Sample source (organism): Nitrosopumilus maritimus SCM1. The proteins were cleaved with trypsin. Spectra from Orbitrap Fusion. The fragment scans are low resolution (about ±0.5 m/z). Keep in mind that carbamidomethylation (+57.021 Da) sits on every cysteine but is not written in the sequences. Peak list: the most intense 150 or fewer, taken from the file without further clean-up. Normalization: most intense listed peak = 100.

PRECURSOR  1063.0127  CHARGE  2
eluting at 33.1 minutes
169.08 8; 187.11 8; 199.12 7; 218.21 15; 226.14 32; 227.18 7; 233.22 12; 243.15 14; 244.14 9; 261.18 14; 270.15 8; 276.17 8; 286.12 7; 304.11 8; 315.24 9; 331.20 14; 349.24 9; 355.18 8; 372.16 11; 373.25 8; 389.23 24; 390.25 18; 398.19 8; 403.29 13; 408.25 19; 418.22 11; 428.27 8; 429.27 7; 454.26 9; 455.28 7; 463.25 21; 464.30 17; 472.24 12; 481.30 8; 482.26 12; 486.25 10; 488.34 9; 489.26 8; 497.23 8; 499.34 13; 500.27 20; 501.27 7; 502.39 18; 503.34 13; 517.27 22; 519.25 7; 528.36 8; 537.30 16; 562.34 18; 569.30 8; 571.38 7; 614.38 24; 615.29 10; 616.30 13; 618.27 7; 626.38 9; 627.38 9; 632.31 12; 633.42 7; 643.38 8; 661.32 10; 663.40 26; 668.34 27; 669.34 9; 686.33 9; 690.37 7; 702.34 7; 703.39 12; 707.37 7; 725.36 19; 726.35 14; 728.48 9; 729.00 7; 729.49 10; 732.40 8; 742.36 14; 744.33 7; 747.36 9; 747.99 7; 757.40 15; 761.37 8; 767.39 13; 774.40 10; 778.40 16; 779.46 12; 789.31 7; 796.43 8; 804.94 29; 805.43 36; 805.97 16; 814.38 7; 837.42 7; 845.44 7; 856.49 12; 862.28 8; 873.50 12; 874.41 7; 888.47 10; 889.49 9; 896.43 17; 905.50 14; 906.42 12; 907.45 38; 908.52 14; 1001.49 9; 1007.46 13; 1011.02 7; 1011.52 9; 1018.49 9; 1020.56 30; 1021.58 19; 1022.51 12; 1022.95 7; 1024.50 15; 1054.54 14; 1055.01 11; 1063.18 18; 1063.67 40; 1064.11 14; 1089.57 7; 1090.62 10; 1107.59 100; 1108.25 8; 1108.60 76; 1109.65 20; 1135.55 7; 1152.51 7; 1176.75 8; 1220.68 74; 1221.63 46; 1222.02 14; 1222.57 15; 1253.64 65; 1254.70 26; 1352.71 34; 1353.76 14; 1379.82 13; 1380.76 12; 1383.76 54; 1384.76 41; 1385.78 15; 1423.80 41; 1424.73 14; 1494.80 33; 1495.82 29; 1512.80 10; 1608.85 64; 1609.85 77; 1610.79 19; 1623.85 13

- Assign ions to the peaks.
  y2 +AK	218.21
y3 +M	349.24
y4 +N	463.25
y5 +V	562.34
y6 +T	663.40
y7 +D	778.40
y8 +E	907.45
y9 +L	1020.56
y10 +S	1107.59
y11 +L	1220.68
y12 +Y	1383.76
y14 +PQ	1608.85
y14²⁺	804.94
b2 +VS	187.11
b4 +TD	403.29
b5 +N	517.27
b6 +P	614.38
b7 +Q	742.36
b8 +Y	905.50
b9 +L	1018.49
y3-H2O	331.20
y7-NH3	761.37
y10-H2O	1089.57
y13-NH3	1494.80
b2-H2O	169.08
b3-H2O	270.15
b5-H2O	499.34
b5-NH3	500.27
b7-NH3	725.36
b8-NH3	888.47
b9-NH3	1001.49
b5-NH3 M+1	501.27
b6 M+1	615.29
y8 M+1	908.52
y9 M+1	1021.58
y11 M+1	1221.63
y12 M+1	1384.76
y13-NH3 M+1	1495.82
y14 M+1	1609.85

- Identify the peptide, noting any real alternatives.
  VSTDNPQYLSLEDTVNMAK (0.99)